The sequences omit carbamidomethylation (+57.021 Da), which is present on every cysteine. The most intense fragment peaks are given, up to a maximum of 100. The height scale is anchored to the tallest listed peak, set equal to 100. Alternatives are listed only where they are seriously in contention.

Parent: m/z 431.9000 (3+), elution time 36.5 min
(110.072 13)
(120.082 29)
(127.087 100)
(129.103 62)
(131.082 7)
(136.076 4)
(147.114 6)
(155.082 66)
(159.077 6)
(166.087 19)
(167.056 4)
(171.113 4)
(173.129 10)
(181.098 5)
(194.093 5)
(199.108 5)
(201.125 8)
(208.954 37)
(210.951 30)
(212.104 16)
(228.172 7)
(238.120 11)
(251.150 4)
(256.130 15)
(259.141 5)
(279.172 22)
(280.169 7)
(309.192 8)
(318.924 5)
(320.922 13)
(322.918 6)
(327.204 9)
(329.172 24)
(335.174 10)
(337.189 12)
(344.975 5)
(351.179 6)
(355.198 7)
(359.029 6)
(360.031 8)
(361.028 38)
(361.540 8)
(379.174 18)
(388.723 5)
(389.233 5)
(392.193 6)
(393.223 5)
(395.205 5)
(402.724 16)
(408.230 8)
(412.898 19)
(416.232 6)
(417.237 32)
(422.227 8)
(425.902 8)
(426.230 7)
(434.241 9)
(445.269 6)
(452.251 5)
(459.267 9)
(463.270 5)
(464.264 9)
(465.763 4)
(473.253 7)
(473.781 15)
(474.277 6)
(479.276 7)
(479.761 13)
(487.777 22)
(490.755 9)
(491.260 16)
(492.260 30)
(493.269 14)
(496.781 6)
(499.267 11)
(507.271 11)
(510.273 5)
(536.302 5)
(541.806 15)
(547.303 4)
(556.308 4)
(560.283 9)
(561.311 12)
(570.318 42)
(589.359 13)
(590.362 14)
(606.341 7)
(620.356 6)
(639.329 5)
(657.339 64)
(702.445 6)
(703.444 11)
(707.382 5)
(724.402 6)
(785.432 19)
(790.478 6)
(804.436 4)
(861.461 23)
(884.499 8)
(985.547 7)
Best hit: GPGPTVKPSGHLF (0.90)
PTMs: none; Calculated mass: 1292.6877 Da; Share of listed intensity explained: 55%; Bonds covered: 12 of 12; Species: Homo sapiens; Residues whose order the peaks leave open: none
Peaks accounted for: 166.09 (y1), 279.17 (y2), 416.23 (y3), 473.25 (y4), 560.28 (y5), 657.34 (y6), 329.17 (y6++), 785.43 (y7), 393.22 (y7++), 884.50 (y8), 985.55 (y9), 541.81 (y10++), 361.54 (y10+++), 570.32 (y11++), 412.90 (y12+++), 155.08 (b2), 212.10 (b3), 639.33 (y6-H2O), 434.24 (y8-NH3++), 561.31 (y11-H2O++), 194.09 (b3-H2O), 392.19 (b5-H2O), 491.26 (b6-H2O), 804.44 (b9-NH3), 402.72 (b9-NH3++), 499.27 (b11-H2O++), 556.31 (b12-NH3++), 127.09 (a2), 425.90 (parent-H2O+++), 426.23 (parent-NH3+++), 171.11 (int(PT-CO)), 173.13 (int(TV-CO)), 181.10 (int(PT-H2O)), 199.11 (int(PT)), 201.13 (int(TV)), 228.17 (int(VK)), 238.12 (int(GPT-H2O)), 251.15 (int(HL)), 256.13 (int(GPT)), 355.20 (int(GPTV)), 379.17 (int(PSGH)), 395.21 (int(SGHL)), 452.25 (int(PGPTV)), 492.26 (int(PSGHL)), 110.07 (Imm-H), 120.08 (Imm-F)

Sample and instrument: In terms of species, the sample is from Homo sapiens. The spectra were recorded with HCD fragmentation.